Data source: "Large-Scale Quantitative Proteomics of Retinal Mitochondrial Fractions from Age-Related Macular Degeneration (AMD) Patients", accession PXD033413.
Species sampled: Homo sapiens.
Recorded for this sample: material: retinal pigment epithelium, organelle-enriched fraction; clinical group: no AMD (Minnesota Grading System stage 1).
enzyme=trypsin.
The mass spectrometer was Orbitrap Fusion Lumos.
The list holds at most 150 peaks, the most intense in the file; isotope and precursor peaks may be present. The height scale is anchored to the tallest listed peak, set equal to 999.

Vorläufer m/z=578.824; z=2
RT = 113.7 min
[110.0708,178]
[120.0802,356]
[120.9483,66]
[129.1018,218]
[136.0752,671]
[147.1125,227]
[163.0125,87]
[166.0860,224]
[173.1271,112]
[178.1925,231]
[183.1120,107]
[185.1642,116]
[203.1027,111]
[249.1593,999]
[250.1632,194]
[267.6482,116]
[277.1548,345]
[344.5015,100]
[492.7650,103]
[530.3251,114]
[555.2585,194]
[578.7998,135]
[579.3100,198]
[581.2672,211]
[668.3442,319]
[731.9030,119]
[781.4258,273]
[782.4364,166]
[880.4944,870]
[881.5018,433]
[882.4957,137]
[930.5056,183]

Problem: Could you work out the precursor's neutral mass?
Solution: First m/z − 1.00728, then × 2: 1155.633 Da.

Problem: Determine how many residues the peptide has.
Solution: It contains 9 residues.

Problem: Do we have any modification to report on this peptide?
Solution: Yes (carbamidomethylation on C6).

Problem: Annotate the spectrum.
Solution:
- y1 +K, 147.1125
- y4 +C(cam)FT, 555.2585
- y5 +L, 668.3442
- y6 +L, 781.4258
- y7 +V, 880.4944
- b2 +YI, 277.1548
- y1-18, 129.1018
- a2, 249.1593
- F immonium, 120.0802
- Y immonium, 136.0752
- a2 isotope, 250.1632
- y6 isotope, 782.4364
- y7 isotope, 881.5018

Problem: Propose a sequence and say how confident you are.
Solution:
1. YIVLLC(cam)FTK: 99%

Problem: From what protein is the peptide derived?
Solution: Proton-coupled zinc antiporter SLC30A5 (SLC30A5, Q8TAD4), residues 32 to 40.

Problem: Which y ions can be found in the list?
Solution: y1, y4, y5, y6 and y7.